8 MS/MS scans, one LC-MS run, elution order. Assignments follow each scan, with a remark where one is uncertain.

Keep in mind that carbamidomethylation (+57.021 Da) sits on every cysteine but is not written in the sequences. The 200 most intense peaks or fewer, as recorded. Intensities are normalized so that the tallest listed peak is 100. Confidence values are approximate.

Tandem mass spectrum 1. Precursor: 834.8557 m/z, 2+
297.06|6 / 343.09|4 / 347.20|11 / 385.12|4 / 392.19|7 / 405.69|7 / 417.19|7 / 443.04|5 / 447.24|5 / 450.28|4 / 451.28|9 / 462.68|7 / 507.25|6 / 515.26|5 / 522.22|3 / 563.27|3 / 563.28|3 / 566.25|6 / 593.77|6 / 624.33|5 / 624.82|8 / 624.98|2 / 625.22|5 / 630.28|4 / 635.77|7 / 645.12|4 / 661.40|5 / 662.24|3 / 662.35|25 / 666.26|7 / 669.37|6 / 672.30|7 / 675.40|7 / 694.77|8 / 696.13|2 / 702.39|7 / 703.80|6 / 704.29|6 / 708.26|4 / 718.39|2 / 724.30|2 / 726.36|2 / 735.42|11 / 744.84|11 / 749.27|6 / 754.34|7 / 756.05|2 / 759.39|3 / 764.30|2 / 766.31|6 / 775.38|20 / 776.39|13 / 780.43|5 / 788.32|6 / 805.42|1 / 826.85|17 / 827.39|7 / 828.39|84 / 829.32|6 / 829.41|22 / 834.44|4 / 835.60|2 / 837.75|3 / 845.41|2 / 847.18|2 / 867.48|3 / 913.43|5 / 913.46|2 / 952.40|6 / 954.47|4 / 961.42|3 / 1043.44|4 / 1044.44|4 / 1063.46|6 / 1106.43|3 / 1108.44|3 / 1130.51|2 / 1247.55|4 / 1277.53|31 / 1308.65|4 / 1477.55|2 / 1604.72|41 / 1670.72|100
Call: VYEM(+15.99)CGHNVSETAR [probable, 90%]
Modified residues: oxidation on M4
Marked peaks: 347.20 y3; 392.19 b3; 563.28 y5; 662.35 y6; 694.77 y12-H2O(2+); 703.80 y12(2+); 913.46 y8; 1106.43 b9; 1130.51 y10; 1277.53 y11; 1477.55 b13-NH3

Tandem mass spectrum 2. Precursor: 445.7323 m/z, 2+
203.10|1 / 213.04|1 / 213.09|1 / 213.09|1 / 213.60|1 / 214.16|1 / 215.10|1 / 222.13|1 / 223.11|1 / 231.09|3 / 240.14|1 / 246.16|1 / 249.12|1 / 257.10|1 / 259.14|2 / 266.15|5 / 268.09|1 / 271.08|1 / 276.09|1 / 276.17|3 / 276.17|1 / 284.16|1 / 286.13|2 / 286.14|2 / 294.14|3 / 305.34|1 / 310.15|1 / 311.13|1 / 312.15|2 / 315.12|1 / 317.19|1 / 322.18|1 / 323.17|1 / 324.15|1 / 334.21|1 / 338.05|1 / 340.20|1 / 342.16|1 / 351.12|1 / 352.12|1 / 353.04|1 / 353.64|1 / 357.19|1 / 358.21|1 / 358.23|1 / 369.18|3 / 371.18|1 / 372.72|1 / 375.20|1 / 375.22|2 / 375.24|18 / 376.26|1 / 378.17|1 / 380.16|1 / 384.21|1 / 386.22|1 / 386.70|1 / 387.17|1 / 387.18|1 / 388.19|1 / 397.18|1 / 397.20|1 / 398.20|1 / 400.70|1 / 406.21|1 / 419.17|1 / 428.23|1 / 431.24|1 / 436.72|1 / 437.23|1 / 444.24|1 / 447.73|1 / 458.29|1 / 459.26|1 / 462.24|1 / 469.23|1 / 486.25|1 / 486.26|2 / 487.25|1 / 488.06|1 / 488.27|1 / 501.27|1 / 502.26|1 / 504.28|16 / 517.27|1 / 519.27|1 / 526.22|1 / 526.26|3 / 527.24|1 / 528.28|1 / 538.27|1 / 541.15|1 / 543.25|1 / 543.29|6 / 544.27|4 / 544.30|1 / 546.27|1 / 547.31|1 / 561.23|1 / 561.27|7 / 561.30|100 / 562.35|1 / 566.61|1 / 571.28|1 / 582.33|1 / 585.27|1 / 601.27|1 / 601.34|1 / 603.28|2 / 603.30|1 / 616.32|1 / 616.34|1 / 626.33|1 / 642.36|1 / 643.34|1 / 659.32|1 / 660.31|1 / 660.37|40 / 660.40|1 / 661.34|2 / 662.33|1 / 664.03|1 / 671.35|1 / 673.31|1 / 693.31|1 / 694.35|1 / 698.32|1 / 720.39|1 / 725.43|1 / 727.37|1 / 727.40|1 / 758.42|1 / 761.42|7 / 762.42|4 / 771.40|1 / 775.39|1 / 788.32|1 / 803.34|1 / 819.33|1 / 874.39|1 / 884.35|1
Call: ETVGEVTR [confident, 99%]
Modified residues: none
Marked peaks: 213.09 b2-H2O; 231.09 b2; 259.14 y2-NH3; 276.17 y2; 312.15 b3-H2O; 322.18 y6-NH3(2+); 358.21 y3-NH3; 369.18 b4-H2O; 375.24 y3; 387.18 b4; 436.72 p-H2O(2+); 486.26 y4-H2O; 487.25 y4-NH3; 504.28 y4; 543.29 y5-H2O; 544.27 y5-NH3; 561.30 y5; 642.36 y6-H2O; 643.34 y6-NH3; 660.37 y6; 761.42 y7; 762.42 y7 iso1

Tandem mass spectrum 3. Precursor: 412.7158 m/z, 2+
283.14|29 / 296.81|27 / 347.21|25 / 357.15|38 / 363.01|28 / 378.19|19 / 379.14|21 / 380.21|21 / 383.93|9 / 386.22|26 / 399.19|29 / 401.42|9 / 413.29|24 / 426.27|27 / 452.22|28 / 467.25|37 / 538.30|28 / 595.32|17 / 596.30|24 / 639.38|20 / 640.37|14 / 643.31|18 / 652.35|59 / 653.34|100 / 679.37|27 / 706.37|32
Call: ATGGSYLR [probable, 90%]
Modified residues: none
Marked peaks: 538.30 y4; 595.32 y5; 652.35 y6

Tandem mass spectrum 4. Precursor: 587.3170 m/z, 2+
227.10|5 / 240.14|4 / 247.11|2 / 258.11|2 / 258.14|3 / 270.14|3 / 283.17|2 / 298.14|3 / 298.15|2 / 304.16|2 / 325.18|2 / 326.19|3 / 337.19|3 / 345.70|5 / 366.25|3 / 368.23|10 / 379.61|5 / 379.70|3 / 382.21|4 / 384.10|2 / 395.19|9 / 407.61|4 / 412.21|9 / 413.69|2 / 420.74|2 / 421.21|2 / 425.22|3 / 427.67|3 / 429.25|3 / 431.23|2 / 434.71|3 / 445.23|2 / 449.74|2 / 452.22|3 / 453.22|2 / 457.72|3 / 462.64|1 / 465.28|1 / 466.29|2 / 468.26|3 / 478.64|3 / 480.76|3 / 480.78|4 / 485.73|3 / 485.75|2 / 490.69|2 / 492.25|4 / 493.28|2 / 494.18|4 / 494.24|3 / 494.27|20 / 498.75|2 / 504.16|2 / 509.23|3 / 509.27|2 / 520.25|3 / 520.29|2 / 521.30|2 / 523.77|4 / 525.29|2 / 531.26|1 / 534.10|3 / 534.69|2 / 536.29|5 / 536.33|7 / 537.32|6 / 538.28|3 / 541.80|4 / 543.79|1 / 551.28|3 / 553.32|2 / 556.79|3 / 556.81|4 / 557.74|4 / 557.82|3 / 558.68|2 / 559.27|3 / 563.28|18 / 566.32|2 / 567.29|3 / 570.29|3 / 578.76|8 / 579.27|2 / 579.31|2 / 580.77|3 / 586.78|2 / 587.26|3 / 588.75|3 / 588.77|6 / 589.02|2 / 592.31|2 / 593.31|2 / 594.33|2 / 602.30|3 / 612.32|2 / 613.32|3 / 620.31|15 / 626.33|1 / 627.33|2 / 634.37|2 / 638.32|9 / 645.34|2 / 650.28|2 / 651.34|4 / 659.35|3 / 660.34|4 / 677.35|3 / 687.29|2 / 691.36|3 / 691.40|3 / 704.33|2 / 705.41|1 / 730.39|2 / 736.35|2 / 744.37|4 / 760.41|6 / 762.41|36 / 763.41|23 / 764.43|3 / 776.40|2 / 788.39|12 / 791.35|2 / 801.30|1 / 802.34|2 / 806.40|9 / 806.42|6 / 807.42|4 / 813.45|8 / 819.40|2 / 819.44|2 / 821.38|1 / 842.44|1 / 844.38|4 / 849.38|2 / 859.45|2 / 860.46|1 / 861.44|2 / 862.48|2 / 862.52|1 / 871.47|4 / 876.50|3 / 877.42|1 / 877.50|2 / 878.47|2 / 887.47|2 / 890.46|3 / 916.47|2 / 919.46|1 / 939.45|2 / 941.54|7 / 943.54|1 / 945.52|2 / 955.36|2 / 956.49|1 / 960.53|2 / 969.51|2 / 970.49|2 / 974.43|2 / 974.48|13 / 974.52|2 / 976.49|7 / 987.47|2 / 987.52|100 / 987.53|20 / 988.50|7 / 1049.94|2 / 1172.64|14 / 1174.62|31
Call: AKPAPAPEPQPA [probable, 90%]
Modified residues: none
Marked peaks: 227.10 int PE; 240.14 int APA; 298.14 y3-NH3; 368.23 b4; 395.19 y4-NH3; 412.21 y4; 452.22 int PEPQ; 465.28 b5; 485.75 b10-NH3(2+); 492.25 int PAPEP; 494.27 b10(2+); 536.33 b6; 563.28 int PAPAPE; 620.31 y6-H2O; 638.32 y6; 762.41 b8; 763.41 b8 iso1; 788.39 y8-H2O; 806.40 y8; 842.44 b9-NH3; 859.45 b9; 860.46 b9 iso1; 877.42 y9; 956.49 y10-H2O; 969.51 b10-H2O; 970.49 b10-NH3; 974.48 y10; 987.52 b10

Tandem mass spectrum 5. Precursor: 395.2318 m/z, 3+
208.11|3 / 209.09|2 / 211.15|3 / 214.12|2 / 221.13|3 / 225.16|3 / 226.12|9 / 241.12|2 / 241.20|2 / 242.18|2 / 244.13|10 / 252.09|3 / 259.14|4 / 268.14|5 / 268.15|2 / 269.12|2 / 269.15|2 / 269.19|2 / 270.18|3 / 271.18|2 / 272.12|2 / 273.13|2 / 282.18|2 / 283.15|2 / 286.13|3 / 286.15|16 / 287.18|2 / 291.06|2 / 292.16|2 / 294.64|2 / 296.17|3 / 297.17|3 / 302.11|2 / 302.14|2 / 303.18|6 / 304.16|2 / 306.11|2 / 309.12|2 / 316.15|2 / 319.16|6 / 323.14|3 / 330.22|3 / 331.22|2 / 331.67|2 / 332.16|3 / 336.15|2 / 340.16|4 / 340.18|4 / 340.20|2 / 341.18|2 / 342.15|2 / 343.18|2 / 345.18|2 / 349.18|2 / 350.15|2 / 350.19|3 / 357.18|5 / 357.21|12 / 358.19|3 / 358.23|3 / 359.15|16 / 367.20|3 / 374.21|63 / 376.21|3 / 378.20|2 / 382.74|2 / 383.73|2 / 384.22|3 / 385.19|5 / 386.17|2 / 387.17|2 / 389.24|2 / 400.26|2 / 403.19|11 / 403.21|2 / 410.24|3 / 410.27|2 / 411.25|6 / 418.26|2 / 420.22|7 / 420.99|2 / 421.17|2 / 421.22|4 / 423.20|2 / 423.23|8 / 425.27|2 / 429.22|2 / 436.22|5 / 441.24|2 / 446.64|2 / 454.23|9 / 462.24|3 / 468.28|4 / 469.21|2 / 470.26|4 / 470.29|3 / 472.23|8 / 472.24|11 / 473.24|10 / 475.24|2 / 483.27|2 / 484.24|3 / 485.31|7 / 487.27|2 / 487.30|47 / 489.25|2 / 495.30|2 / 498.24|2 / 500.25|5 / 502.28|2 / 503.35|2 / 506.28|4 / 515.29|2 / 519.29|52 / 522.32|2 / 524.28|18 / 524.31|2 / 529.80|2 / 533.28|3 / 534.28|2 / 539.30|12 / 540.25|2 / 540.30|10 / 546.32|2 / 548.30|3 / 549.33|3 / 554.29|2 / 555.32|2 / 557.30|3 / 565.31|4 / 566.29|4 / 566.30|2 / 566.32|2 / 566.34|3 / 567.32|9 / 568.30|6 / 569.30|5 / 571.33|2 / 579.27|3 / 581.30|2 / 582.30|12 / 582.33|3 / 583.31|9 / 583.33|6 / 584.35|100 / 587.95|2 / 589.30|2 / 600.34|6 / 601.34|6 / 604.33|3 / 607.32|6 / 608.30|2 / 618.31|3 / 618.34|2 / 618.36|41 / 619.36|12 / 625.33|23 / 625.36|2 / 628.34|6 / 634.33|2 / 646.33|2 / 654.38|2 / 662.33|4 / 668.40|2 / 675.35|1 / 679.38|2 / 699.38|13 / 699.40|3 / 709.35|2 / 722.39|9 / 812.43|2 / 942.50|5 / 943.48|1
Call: KLDKDPLAQR [confident, 99%]
Modified residues: none
Marked peaks: 225.16 b2-NH3; 242.18 b2; 244.13 int DK; 282.18 int PLA; 286.15 y2-NH3; 292.16 b5-NH3(2+); 303.18 y2; 340.18 b3-NH3; 341.18 int KDP; 350.19 y6(2+); 357.18 y3-NH3; 357.21 b3; 359.15 int DKD; 374.21 y3; 410.24 int PLAQ; 468.28 b4-NH3; 472.24 int LDKD; 485.31 b4; 487.30 y4; 519.29 y9-H2O(2+); 567.32 y5-NH3; 582.33 b5-H2O; 584.35 y5; 600.34 b5; 679.38 b6-H2O; 699.38 y6; 942.50 y8

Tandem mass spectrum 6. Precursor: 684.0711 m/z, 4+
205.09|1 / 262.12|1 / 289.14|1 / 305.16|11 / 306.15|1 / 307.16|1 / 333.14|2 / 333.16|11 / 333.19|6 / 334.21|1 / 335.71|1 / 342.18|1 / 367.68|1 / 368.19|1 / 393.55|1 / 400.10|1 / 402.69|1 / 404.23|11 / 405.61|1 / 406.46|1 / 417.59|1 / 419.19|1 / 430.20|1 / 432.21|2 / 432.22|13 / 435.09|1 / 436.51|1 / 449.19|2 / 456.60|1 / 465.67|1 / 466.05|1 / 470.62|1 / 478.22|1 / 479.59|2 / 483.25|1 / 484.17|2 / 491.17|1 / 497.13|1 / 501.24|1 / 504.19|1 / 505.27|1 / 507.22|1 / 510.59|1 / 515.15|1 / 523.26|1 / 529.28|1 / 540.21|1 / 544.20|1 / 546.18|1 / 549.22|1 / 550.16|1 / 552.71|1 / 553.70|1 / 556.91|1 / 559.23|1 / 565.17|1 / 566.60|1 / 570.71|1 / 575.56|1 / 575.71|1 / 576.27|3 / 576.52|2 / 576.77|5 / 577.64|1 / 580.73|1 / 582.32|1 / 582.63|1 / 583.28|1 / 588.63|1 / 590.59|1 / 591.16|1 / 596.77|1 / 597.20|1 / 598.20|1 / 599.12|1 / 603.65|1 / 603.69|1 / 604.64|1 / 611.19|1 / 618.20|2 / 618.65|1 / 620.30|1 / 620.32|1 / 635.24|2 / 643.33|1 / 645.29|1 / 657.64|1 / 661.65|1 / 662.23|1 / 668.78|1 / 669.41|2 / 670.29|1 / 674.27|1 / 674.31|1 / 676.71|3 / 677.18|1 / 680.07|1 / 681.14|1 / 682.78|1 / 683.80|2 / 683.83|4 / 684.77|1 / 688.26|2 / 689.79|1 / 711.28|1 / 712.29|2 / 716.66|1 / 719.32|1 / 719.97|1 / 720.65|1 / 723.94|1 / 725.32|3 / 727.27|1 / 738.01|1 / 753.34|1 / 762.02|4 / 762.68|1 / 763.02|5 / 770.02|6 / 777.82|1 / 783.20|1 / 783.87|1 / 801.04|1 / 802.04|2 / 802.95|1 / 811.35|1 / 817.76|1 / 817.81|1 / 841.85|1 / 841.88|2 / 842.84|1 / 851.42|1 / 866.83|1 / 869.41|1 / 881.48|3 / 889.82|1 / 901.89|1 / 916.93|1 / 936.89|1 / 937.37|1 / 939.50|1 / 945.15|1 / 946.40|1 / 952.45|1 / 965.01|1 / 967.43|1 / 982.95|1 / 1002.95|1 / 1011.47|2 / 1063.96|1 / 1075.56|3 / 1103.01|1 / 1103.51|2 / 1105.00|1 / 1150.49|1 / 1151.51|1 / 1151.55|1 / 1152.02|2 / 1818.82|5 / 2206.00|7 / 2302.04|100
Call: AGGFVPGGASLHNCMSDHGPDVASHKK [probable, 90%]
Modified residues: only the fixed ones
Marked peaks: 262.12 int GGF; 305.16 a4; 333.16 b4; 404.23 a5; 432.22 b5; 483.25 int PGGASL; 529.28 b6; 583.28 b13(2+); 643.33 b8; 669.41 y6; 716.66 y20(3+); 801.04 y23(3+); 841.88 y15(2+); 881.48 y8; 901.89 y16-NH3(2+); 1075.56 y10; 1103.01 y21(2+); 1103.51 y21(2+) iso1; 2302.04 y22

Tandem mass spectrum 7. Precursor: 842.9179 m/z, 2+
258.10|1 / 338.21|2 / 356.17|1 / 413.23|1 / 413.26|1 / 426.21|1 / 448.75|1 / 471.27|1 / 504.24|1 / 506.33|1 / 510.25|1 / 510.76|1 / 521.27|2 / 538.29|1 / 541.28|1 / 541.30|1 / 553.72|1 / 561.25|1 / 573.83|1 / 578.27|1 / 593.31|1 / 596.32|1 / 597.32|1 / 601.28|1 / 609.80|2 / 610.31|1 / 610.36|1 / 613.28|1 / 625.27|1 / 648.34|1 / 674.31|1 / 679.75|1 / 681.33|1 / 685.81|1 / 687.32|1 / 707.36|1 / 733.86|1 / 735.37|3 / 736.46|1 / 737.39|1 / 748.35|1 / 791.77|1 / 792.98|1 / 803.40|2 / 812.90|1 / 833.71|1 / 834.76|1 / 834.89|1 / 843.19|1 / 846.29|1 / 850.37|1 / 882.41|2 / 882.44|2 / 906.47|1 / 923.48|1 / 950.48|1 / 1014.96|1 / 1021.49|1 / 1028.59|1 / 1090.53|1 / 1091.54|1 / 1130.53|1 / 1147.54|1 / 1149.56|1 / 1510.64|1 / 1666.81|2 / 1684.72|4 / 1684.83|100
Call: (-17.03)-QLLEAGAHFGHQTHR [probable, 90%]
Modified residues: cyclisation to pyroglutamate on the N-terminus
Marked peaks: 413.23 y3; 504.24 b10(2+); 510.25 y8(2+); 538.29 b5; 541.28 y4; 601.28 y11-NH3(2+); 609.80 y11(2+); 610.31 y11(2+) iso1; 648.34 b7-H2O; 674.31 y12(2+); 735.37 y6; 803.40 b8; 882.44 y7; 950.48 b9; 1090.53 y9; 1130.53 y10-NH3; 1147.54 y10; 1684.83 p

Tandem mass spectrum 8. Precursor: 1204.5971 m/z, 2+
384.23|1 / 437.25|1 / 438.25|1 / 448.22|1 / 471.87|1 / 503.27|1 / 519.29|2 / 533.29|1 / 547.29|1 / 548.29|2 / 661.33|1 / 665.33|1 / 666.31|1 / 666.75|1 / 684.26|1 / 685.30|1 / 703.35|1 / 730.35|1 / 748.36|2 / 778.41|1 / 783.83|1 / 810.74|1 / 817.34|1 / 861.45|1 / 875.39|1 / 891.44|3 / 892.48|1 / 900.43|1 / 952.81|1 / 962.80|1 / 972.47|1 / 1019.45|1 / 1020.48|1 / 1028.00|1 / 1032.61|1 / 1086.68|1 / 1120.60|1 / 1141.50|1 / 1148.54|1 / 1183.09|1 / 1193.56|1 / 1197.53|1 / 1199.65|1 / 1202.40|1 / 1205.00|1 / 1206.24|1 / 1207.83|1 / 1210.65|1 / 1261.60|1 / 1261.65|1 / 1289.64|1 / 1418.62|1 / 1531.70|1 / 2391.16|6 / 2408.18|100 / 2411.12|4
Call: YGVQVNSLGLTEQQPENNVYR [possible, 60%]
Marked peaks: 437.25 y3; 448.22 b4; 533.29 y4-H2O; 547.29 b5; 661.33 b6; 665.33 y5; 730.35 b7-H2O; 748.36 b7; 861.45 b8; 891.44 y7; 972.47 y17-NH3(2+); 1261.65 b12; 2408.18 p

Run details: The sample was obtained from Caulobacter vibrioides NA1000. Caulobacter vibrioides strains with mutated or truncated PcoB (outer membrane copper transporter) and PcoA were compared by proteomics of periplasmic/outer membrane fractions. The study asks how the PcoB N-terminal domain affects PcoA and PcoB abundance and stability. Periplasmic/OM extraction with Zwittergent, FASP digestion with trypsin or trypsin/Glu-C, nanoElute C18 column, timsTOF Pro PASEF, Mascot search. The sample: strain: NA1000; medium: PYE. Digest: trypsin. Instrument | timsTOF Pro.